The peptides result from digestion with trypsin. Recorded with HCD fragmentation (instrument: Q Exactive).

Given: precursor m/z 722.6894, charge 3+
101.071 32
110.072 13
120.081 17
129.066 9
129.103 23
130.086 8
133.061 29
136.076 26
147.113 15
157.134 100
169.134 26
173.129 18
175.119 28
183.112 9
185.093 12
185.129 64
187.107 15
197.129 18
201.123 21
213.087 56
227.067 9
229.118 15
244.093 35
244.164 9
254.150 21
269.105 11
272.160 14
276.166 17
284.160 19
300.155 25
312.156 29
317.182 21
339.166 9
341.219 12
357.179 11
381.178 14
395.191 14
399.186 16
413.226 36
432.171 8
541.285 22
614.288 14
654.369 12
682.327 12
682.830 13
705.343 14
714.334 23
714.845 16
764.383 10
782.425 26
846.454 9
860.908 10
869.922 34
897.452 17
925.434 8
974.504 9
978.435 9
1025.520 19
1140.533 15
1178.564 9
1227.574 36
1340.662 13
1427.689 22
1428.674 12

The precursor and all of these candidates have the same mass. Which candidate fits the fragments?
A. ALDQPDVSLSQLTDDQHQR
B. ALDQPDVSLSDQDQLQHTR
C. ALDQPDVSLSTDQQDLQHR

Pick B, ALDQPDVSLSDQDQLQHTR.

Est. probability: 0.90
Ion assignments:
| m/z | ion |
|---|---|
| 101.07 | immonium Q |
| 110.07 | immonium H |
| 157.13 | a2 |
| 173.13 | internal SL-CO |
| 175.12 | y1 |
| 183.11 | internal SL-H2O |
| 185.09 | internal PD-CO |
| 185.13 | b2 |
| 187.11 | internal VS |
| 201.12 | internal SL |
| 213.09 | internal PD |
| 229.12 | internal LD |
| 244.09 | internal DQ |
| 272.16 | a3 |
| 276.17 | y2 |
| 300.16 | b3 |
| 312.16 | internal PDV |
| 357.18 | internal LDQ |
| 399.19 | internal PDVS |
| 413.23 | y3 |
| 541.29 | y4 |
| 614.29 | y10 2+ |
| 654.37 | y5 |
| 705.34 | y12-H2O 2+ |
| 782.43 | y6 |
| 860.91 | y15-H2O 2+ |
| 869.92 | y15 2+ |
| 897.45 | y7 |
| 925.43 | y16-NH3 2+ |
| 1025.52 | y8 |
| 1140.53 | y9 |
| 1227.57 | y10 |
| 1340.66 | y11 |
| 1427.69 | y12 |